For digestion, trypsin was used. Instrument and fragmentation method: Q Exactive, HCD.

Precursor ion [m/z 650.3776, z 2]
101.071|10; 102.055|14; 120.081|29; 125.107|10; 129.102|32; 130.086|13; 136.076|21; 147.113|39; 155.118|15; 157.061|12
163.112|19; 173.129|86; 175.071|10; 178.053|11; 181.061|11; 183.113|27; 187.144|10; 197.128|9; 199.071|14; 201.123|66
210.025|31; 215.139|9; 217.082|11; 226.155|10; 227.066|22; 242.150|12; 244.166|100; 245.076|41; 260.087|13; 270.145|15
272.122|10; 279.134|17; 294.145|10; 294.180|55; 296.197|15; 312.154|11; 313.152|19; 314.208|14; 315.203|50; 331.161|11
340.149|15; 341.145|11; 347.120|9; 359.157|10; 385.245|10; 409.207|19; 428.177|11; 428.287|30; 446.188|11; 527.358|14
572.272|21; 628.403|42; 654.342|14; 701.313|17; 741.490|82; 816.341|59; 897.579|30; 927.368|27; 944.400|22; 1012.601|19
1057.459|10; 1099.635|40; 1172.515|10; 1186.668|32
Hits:
#1 LSSDGVLTVIAPK (prob. 0.99)
Mods: none | Error: -3.0 ppm | Share of listed intensity explained: 58% | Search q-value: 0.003
What each peak is: y1-H2O = 129.102 | y1-NH3 = 130.086 | y1 = 147.113 | internal SS-H2O = 157.061 | a2 = 173.129 | internal SS = 175.071 | b2-H2O = 183.113 | internal LT-CO = 187.144 | internal LT-H2O = 197.128 | b2 = 201.123 | internal LT = 215.139 | y2-H2O = 226.155 | y2 = 244.166 | internal SDG = 260.087 | b3-H2O = 270.145 | internal DGV = 272.122 | internal VLT-H2O = 296.197 | internal VLT = 314.208 | y3 = 315.203 | internal SSDG = 347.120 | internal SDGV = 359.157 | internal TVIA = 385.245 | y4 = 428.287 | y5 = 527.358 | y6 = 628.403 | b7-H2O = 654.342 | y7 = 741.490 | y9 = 897.579 | y10 = 1012.601 | y11 = 1099.635 | y12 = 1186.668